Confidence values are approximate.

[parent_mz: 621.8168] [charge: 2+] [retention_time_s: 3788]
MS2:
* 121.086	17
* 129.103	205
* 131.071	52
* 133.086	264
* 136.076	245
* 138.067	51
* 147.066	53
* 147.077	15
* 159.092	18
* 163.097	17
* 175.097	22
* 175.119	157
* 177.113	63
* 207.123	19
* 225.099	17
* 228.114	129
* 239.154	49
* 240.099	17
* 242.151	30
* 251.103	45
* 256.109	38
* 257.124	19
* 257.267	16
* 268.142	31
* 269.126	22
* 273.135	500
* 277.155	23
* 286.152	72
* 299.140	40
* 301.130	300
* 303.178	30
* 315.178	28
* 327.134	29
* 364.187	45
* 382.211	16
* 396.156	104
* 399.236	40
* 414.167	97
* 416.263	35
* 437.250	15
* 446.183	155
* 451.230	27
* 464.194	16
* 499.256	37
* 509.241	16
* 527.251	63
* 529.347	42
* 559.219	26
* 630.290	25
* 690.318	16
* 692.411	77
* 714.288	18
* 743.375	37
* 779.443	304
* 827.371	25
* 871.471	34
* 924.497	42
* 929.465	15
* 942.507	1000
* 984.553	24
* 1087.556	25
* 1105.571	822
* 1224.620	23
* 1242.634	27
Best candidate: HYYSYIIQR [0.99]
Monoisotopic mass: 1241.6193 Da
Explained intensity: 75%
Order taken from the database: none
Annotated peaks:
- y1, 175.119
- y2, 303.178
- y3, 416.263
- y4, 529.347
- y5, 692.411
- y6, 779.443
- y7, 942.507
- y8, 1105.571
- b2, 301.130
- b3, 464.194
- b5, 714.288
- b6, 827.371
- y2-NH3, 286.152
- y3-NH3, 399.236
- y7-H2O, 924.497
- y8-H2O, 1087.556
- b3-H2O, 446.183
- a2, 273.135
- p, 1242.634
- int(IQ), 242.151
- int(YS), 251.103
- int(YI), 277.155
- int(YY-CO), 299.140
- int(YY), 327.134
- int(SYI), 364.187
- int(YYS-H2O), 396.156
- int(YYS), 414.167
- int(YSYI), 527.251
- immonium Y, 136.076

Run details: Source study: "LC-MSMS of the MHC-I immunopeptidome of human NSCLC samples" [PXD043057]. Sample species: Homo sapiens. Frozen tumor tissue homogenized in CHAPS lysis buffer; MHC I complexes immunoprecipitated with W6/32 antibody beads, acid-eluted, peptides desalted on C18 stage tips; label-free nanoLC-MS/MS (C18, positive mode) on Q Exactive HF or Orbitrap Exploris 480. Sample details: material: lung tumor tissue; clinical group: non-small cell lung carcinoma; extract: MHC class I immunoprecipitation (W6/32), eluted peptides. Take into account that no protease digestion was applied to these peptides.